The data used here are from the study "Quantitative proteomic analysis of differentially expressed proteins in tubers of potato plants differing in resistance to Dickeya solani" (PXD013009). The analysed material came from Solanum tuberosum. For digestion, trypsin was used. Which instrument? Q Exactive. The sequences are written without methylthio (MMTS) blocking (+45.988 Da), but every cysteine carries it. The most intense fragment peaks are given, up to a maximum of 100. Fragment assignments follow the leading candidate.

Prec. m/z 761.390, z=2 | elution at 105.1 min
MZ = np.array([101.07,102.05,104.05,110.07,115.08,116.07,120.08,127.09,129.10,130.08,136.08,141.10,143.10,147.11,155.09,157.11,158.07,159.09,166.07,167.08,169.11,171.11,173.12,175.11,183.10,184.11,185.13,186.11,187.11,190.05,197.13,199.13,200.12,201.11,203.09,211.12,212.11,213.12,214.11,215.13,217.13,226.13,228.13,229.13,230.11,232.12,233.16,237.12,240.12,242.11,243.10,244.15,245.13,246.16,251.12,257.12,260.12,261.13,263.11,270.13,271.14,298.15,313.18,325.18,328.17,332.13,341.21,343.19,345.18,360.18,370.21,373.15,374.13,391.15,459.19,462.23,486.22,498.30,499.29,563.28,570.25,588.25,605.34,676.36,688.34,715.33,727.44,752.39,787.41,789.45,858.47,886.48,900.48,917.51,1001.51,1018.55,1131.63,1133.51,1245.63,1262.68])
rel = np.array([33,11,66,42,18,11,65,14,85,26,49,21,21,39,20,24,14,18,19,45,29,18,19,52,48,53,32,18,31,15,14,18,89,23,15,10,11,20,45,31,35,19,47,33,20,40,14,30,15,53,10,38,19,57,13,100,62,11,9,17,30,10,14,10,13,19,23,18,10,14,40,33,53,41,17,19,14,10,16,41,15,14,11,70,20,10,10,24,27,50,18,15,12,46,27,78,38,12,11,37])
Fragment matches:
- 246.16: y2
- 462.23: y4
- 563.28: y5
- 676.36: y6
- 789.45: y7
- 917.51: y8
- 1018.55: y9
- 1131.63: y10
- 1262.68: y11
- 391.15: b3
- 229.13: y2-NH3
- 900.48: y8-NH3
- 486.22: b4-H2O
- 588.25: b5-NH3
- 715.33: b6-H2O
- 101.07: a1
- 752.39: parent-H2O++
- 104.05: immonium M
Peptide: QMMLTQILTSEAR (prob. 99%)
Mods: none | Monoisotopic mass: 1520.7691 Da | Explained intensity: 24% | Backbone bonds with an ion: 9 of 12 | Precursor neutral mass: 1520.765 Da